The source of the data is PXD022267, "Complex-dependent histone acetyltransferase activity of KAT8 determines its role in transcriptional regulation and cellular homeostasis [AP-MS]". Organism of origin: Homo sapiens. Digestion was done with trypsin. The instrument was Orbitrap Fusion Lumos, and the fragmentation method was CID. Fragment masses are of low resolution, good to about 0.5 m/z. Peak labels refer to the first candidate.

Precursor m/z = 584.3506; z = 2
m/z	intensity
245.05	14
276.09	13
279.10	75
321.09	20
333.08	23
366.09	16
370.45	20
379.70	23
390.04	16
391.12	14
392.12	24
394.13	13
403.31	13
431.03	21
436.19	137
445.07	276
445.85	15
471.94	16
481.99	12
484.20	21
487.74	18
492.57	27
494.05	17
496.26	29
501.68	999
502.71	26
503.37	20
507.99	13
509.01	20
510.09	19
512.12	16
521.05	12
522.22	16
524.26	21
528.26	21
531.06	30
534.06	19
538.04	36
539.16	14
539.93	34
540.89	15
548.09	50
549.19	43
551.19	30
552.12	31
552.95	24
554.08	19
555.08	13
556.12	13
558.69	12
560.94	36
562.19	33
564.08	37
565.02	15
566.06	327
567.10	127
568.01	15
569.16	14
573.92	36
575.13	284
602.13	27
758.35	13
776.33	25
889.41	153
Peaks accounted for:
* 279.10 = y2 +LF
* 566.06 = y5 +SSI
* 602.13 = b3 +[+304.2071]-SPL
* 889.41 = b6 +SSI
* 575.13 = p-H2O^2+
* 567.10 = y5 isotope
Best hit: [+304.2071]-SPLSSILF
Match confidence: probable
Other contenders: none
Chemical formula: C49[13C]7H91N9[15N]2O15
Precursor error: -0.4 ppm
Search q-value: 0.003
Protein: KAT8 regulatory NSL complex subunit 1 (KANSL1, Q7Z3B3)
Location: 268-275
Measured neutral mass: 1166.687 Da
Cleavage: one end was not made by the enzyme
Order not fixed by the main ion series: S1-L3, S4-I6, L7-F8